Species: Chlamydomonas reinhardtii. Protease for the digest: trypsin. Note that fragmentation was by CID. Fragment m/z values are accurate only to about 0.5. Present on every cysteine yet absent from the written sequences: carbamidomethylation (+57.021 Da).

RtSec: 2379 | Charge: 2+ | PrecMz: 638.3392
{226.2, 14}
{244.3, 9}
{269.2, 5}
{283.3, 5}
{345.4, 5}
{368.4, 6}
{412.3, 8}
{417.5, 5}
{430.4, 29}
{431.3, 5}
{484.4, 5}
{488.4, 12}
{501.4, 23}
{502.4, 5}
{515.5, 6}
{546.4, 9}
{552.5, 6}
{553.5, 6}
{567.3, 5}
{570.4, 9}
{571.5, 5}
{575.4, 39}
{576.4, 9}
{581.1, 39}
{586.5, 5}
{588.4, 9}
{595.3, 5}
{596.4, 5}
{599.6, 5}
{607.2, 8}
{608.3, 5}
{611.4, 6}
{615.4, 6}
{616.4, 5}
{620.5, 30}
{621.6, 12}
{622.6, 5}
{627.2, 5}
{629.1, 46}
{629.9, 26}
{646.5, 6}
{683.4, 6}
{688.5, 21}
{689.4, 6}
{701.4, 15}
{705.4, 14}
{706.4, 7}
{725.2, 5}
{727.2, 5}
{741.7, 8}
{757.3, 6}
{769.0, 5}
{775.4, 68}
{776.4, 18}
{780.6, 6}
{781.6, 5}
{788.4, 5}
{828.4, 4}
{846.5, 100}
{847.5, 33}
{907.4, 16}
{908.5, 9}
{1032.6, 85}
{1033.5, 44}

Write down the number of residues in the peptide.
Peptide length = 11 residues.

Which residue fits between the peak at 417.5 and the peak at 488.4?
Observed 70.9, residue mass 71.0, matched to alanine (A).

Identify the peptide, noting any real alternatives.
1. DKWASISALER (99%)

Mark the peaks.
226.2 (b2-H2O), 244.3 (b2), 412.3 (b3-H2O), 417.5 (y3), 430.4 (b3), 431.3 (b3+i), 484.4 (b4-NH3), 488.4 (y4), 501.4 (b4), 502.4 (b4+i), 570.4 (b5-H2O), 575.4 (y5), 576.4 (y5+i), 581.1 (y10(2+)), 588.4 (b5), 629.1 (precursor-H2O(2+)), 683.4 (b6-H2O), 688.5 (y6), 689.4 (y6+i), 701.4 (b6), 775.4 (y7), 776.4 (y7+i), 788.4 (b7), 846.5 (y8), 847.5 (y8+i), 1032.6 (y9), 1033.5 (y9+i)